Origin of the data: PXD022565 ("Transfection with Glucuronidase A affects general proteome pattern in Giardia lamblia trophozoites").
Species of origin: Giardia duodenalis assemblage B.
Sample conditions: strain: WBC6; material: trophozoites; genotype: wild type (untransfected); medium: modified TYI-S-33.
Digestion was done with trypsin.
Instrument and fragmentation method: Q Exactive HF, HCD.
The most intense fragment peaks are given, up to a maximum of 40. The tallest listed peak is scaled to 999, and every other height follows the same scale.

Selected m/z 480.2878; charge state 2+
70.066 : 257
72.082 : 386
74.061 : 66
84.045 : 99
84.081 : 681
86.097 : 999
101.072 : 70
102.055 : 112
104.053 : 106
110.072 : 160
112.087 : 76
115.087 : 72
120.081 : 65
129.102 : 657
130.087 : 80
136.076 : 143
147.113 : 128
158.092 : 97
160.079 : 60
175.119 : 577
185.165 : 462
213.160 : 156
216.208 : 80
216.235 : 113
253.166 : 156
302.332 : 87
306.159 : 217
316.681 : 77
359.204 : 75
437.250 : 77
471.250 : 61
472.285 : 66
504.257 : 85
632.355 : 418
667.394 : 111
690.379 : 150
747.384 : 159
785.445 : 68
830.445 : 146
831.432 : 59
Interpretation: LRETLTAR, fairly confident
Matched intensity: 31%; Bonds covered: 2 of 7; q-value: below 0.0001
Explained peaks:
70.066 : 257 <unknown>
72.082 : 386 <unknown>
74.061 : 66 <T immonium>
84.045 : 99 <E-H2O immonium>
84.081 : 681 <unknown>
86.097 : 999 <L/I immonium>
101.072 : 70 <unknown>
102.055 : 112 <E immonium>
104.053 : 106 <unknown>
110.072 : 160 <unknown>
112.087 : 76 <R-NH3 immonium>
115.087 : 72 <unknown>
120.081 : 65 <unknown>
129.102 : 657 <unknown>
130.087 : 80 <unknown>
136.076 : 143 <unknown>
147.113 : 128 <unknown>
158.092 : 97 <y1-NH3+>
160.079 : 60 <unknown>
175.119 : 577 <y1+>
185.165 : 462 <unknown>
213.160 : 156 <unknown>
216.208 : 80 <unknown>
216.235 : 113 <unknown>
253.166 : 156 <b2-NH3+>
302.332 : 87 <unknown>
306.159 : 217 <unknown>
316.681 : 77 <unknown>
359.204 : 75 <unknown>
437.250 : 77 <unknown>
471.250 : 61 <unknown>
472.285 : 66 <unknown>
504.257 : 85 <unknown>
632.355 : 418 <unknown>
667.394 : 111 <unknown>
690.379 : 150 <y6+>
747.384 : 159 <unknown>
785.445 : 68 <b7+>
830.445 : 146 <unknown>
831.432 : 59 <unknown>